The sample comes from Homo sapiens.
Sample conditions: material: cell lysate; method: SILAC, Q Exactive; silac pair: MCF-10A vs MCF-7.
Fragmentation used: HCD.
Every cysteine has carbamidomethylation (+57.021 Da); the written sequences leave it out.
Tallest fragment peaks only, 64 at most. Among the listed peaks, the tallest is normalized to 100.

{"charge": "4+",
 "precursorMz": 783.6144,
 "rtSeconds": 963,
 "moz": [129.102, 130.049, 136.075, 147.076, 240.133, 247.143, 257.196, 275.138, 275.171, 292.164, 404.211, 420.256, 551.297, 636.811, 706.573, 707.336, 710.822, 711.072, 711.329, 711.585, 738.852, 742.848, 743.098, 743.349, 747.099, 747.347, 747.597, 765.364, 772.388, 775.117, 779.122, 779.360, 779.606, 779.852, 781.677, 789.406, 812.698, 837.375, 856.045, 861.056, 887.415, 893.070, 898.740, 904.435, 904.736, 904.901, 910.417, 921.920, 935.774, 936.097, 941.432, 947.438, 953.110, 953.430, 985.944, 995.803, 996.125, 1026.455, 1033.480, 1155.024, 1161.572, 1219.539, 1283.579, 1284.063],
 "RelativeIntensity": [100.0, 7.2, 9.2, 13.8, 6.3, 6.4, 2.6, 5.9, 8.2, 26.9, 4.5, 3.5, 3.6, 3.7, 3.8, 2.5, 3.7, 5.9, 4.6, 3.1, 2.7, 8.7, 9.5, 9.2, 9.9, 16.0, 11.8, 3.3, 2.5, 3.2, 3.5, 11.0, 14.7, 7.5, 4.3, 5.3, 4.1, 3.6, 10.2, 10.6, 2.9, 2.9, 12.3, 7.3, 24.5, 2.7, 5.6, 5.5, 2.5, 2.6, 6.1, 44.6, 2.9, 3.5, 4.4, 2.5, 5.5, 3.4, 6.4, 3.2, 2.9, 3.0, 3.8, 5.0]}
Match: YKKMASEREGSGSSGTGEQKEDQKEEKQ (prob. 90%)
Chemical formula: C126H207N39O52S
Monoisotopic mass: 3130.4473 Da
Explained intensity: 53%
Protein: Stress-70 protein, mitochondrial (HSPA9, P38646)
Species: Homo sapiens
Neutral mass: 3130.428 Da
Order taken from the database: S6-E7, R8-E18, Q23-E25
Peak identities:
- 130.049: y1-NH3
- 136.075: Imm-Y
- 147.076: y1
- 257.196: int. KK
- 275.138: b2-NH3
- 275.171: y2
- 292.164: b2
- 404.211: y3
- 420.256: b3
- 551.297: b4
- 636.811: y10-NH3++
- 742.848: y27++++
- 743.098: y27++++ M+1
- 743.349: b21+++
- 765.364: y21+++
- 772.388: y6-NH3
- 779.122: precursor-H2O++++
- 779.360: precursor-NH3++++
- 779.606: precursor-NH3++++ M+1
- 779.852: precursor-NH3++++ M+2
- 781.677: b22+++
- 789.406: y6
- 837.375: y23+++
- 861.056: y24+++
- 887.415: y7-NH3
- 904.435: y7
- 904.736: y25+++
- 921.920: b18++
- 947.438: y26+++
- 953.110: b26+++
- 985.944: b19++
- 995.803: b27+++
- 1033.480: y8
- 1161.572: y9